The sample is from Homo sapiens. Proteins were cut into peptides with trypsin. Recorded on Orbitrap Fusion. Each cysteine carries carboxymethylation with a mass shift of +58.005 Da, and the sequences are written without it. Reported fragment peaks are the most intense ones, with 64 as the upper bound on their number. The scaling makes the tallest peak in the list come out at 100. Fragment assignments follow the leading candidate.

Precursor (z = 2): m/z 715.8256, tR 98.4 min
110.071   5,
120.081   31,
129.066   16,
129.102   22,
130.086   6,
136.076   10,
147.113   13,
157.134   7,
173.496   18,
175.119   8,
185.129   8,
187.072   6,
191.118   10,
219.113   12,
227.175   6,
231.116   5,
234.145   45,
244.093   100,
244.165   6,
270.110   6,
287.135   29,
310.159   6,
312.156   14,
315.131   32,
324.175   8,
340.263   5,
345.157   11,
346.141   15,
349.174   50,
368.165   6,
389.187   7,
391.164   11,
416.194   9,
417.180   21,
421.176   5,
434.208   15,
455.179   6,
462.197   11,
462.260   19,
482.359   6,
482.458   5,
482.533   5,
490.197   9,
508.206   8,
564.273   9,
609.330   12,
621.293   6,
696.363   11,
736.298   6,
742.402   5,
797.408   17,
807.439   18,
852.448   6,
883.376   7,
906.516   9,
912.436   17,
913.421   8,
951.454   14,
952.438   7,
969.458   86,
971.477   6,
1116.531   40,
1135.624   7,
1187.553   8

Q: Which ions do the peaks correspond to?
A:
147.113  y1 +K
234.145  y2 +S
349.174  y3 +N[Deamidated]
462.260  y4 +L
609.330  y5 +F
696.363  y6 +S
797.408  y7 +T
912.436  y8 +D
969.458  y9 +G
1116.531  y10 +F
1187.553  y11 +A
129.066  b2 +AG
244.093  b3 +D
315.131  b4 +A
462.197  b5 +F
129.102  y1-H2O
130.086  y1-NH3
951.454  y9-H2O
952.438  y9-NH3
287.135  a4
434.208  a5
187.072  int DA
191.118  int AF-CO
219.113  int AF
391.164  int GDAF
421.176  int FGDT
120.081  immonium F

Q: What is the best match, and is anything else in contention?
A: AGDAFGDTSFLN[Deamidated]SK
Certainty: very strong
Competing matches: none in contention

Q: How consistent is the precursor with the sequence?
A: That is an error of +0.4 ppm, since the calculated m/z is 715.8253.